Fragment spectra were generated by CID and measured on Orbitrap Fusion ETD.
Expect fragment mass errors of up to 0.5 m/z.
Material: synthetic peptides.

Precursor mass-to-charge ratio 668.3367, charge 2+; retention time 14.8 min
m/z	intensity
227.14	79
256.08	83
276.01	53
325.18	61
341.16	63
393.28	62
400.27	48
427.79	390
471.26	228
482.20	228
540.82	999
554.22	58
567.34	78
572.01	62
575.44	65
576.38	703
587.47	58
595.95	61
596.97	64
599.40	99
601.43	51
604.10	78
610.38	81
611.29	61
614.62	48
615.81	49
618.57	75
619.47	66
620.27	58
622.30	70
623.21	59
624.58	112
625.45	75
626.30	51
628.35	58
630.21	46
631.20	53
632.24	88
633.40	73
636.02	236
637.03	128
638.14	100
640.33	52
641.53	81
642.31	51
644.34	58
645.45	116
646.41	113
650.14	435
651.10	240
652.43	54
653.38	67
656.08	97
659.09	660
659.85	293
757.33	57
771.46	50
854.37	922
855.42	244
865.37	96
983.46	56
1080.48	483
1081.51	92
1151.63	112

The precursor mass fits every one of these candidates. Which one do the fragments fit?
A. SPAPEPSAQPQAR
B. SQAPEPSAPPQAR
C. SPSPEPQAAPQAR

A, sequence SPAPEPSAQPQAR. The counts of b and y ions that match are 14 for A, 4 for B and 5 for C.

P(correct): 99%
Ions assigned: 540.82 y10(2+) | 854.37 y8 | 576.38 y11(2+) | 659.09 prec-H2O(2+) | 1080.48 y10 | 427.79 y8(2+) | 855.42 y8 13C | 471.26 y4 | 482.20 b5 | 1151.63 y11 | 599.40 y5 | 865.37 b9 | 1081.51 y10 13C | 256.08 b3 | 653.38 y6-NH3 | 325.18 a4 | 757.33 y7 | 983.46 y9